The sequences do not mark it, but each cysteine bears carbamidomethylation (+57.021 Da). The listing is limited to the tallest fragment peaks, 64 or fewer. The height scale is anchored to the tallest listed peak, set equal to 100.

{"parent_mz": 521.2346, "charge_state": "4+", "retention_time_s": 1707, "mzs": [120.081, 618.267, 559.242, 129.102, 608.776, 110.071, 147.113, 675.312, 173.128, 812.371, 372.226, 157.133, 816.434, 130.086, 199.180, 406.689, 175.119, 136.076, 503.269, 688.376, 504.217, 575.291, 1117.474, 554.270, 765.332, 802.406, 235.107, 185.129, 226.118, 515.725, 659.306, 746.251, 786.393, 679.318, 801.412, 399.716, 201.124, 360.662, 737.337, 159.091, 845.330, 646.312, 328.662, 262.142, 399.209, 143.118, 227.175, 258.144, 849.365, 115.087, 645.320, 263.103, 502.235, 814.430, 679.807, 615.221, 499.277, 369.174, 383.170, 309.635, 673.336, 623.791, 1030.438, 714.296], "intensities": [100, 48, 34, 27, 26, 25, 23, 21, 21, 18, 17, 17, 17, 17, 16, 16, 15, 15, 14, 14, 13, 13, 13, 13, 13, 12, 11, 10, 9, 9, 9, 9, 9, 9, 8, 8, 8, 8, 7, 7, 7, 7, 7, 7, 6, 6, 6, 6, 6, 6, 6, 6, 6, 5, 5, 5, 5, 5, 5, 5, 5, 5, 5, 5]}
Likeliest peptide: M(ox)REANFTVSSMHGDMPQK
Confidence in the match: 0.99
Modifications: oxidation on M1; Error: -1.7 ppm; Matched intensity: 60%; Bonds covered: 10 of 17; Order not fixed by the main ion series: M1-N5, S10-M11, G13-D14, P16-Q17
What each peak is: imm F 120.081, b5 618.267, y10 2+ 559.242, y1-H2O 129.102, y11 2+ 608.776, imm H 110.071, y1 147.113, y6 675.312, int TV-CO 173.128, y7 812.371, y3 372.226, y1-NH3 130.086, y7 2+ 406.689, y4 503.269, y10 1117.474, b5-CH4SO 554.270, b6 765.332, int PQ 226.118, y9 2+ 515.725, int TV 201.124, a6 737.337, y2-NH3 258.144, b6 2+ 383.170, b5 2+ 309.635, y9 1030.438

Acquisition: Species in the dataset: Homo sapiens and Mus musculus. Sample conditions: strain: C57BL/6; material: cerebellum; genotype: wild type; extract: whole tissue lysate (8 M urea); method: Orbitrap Exploris 480. Protease for the digest: trypsin. Precursor fragmentation: HCD.